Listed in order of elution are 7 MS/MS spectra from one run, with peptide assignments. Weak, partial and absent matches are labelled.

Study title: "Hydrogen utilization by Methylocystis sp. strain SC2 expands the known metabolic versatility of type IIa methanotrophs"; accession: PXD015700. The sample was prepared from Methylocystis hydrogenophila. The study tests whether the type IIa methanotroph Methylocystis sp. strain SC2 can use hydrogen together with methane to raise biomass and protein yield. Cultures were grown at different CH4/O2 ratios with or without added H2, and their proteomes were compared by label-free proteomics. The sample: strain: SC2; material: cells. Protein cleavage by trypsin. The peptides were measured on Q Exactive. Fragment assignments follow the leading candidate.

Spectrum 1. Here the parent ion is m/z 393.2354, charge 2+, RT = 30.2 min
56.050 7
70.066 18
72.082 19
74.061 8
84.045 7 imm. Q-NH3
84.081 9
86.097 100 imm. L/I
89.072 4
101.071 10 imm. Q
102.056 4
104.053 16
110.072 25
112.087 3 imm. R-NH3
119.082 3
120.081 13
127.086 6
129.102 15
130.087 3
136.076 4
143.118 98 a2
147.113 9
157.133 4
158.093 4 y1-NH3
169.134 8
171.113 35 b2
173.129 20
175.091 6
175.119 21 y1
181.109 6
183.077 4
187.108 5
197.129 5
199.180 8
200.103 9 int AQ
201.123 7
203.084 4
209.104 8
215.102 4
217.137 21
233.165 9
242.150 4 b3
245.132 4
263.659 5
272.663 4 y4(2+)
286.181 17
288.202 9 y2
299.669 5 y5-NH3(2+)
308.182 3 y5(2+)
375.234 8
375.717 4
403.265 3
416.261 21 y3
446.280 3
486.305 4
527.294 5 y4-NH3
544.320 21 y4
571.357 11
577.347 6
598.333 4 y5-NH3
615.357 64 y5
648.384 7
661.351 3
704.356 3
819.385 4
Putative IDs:
* GLAQQLR | more likely than not

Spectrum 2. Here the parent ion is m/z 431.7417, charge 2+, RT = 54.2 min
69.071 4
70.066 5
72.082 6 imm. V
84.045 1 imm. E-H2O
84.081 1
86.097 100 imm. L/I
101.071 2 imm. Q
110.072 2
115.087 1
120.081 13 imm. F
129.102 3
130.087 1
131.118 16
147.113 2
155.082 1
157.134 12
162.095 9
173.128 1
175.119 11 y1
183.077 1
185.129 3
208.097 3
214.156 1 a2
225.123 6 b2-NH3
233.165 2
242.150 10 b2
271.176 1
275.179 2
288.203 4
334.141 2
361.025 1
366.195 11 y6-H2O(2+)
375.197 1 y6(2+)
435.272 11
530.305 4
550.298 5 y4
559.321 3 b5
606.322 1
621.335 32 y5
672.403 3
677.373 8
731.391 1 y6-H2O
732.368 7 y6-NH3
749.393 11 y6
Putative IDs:
* IQAFVER | less likely
* QIAFVER | less likely
The peaks leave doubt about the order of one residue pair.

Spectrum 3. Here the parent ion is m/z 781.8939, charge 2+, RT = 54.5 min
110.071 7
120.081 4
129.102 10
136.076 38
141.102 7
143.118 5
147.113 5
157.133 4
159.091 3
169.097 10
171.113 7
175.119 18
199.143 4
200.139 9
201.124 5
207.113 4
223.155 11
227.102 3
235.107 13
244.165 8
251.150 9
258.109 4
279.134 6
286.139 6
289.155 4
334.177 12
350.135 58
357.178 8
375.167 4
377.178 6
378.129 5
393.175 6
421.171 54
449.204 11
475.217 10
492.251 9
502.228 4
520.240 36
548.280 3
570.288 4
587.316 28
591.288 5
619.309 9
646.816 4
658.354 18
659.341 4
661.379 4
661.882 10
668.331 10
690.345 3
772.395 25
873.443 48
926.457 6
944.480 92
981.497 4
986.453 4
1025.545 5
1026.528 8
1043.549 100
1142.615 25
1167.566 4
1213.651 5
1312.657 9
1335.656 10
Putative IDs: no peptide assigned

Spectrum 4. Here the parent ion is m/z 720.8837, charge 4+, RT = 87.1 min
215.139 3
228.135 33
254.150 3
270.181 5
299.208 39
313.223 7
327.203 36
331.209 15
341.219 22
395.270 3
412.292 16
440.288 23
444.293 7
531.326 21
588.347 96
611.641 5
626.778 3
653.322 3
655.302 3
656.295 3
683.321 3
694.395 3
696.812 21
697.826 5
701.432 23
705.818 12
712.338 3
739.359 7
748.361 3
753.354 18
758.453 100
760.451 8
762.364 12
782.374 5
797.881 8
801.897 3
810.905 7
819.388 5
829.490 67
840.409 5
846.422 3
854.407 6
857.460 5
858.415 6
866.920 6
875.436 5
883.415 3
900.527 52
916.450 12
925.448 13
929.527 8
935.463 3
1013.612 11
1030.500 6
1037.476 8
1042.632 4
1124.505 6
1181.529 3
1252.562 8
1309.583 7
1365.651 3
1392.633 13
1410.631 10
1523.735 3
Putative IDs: no confident match

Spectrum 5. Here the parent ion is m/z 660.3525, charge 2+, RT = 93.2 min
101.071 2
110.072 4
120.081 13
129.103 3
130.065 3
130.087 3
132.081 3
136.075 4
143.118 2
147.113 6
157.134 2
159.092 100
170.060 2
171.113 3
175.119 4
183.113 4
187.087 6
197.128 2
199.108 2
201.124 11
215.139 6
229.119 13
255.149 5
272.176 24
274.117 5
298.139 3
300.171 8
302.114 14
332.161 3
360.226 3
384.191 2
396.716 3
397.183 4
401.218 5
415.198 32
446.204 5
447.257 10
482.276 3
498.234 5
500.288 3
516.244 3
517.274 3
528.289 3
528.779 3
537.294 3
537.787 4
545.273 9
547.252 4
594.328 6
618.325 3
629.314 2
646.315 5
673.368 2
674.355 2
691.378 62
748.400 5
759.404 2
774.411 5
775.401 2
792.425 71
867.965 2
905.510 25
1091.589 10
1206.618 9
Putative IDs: none found

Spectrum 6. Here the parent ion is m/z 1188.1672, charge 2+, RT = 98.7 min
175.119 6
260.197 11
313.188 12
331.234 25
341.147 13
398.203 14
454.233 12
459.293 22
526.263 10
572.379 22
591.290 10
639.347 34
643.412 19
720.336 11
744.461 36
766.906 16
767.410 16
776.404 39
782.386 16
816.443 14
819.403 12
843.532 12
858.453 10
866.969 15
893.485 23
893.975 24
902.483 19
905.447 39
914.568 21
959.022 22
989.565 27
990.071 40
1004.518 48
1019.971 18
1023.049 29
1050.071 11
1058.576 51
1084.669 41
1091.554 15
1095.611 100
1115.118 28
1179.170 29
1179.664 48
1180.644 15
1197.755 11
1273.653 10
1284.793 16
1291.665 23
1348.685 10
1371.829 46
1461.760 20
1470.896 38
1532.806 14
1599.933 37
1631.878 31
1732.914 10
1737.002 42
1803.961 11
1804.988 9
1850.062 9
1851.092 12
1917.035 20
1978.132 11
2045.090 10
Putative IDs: unassigned

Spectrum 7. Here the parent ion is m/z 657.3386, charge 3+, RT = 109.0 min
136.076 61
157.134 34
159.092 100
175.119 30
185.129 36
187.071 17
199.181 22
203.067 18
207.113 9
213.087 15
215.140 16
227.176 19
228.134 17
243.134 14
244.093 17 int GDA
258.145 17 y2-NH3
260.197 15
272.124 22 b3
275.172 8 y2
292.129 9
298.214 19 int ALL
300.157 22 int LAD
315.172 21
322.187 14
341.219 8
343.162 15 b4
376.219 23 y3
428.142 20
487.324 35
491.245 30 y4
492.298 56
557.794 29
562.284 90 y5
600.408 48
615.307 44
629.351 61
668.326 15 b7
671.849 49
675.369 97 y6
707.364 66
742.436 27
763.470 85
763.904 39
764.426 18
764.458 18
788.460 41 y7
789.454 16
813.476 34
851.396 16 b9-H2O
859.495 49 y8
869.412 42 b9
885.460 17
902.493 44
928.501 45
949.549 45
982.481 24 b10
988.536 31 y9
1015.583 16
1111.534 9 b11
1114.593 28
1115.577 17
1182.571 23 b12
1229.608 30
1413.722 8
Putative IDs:
* VGDAPDLSNLEALLADTQK | almost certain
Modified residues: none | Elemental formula: C84H140N22O32 | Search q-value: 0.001 | Stretches of unproven order: V1-D3, P5-L7, S8-N9, Q18-K19
Looks chimeric with: YAGLSQEC[Carbamidomethyl]LWYIGGIIK/3 at m/z 657.67, with y2 260.197, b3 292.129, y5 487.324, y6 600.408, y7 763.470, y8 949.549